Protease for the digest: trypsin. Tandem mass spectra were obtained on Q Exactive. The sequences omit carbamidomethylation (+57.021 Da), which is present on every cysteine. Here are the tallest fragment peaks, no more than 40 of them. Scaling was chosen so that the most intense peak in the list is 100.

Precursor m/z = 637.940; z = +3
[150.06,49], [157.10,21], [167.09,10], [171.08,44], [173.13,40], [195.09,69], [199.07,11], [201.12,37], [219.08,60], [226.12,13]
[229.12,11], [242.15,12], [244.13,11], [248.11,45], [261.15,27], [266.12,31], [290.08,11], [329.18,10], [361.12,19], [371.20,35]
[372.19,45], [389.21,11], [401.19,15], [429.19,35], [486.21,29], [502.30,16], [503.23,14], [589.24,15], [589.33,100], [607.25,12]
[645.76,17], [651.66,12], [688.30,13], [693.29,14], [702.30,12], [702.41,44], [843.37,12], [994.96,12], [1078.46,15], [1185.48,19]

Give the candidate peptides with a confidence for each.
HGAYGKNDCEASLIDMM
Confidence in the match: 99%
Lower-ranked matches: n/a

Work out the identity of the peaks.
y1 = 150.06, a2 = 167.09, b2 = 195.09, b3-H2O = 248.11, b3 = 266.12, internal-CEA = 361.12, a4 = 401.19, b4 = 429.19, b5 = 486.21, b12²⁺ = 645.76, b13-H2O²⁺ = 693.29, b13²⁺ = 702.30, b8 = 843.37, b11-H2O = 1185.48

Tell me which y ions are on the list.
y1.

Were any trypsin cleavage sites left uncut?
1 left uncut: after K6.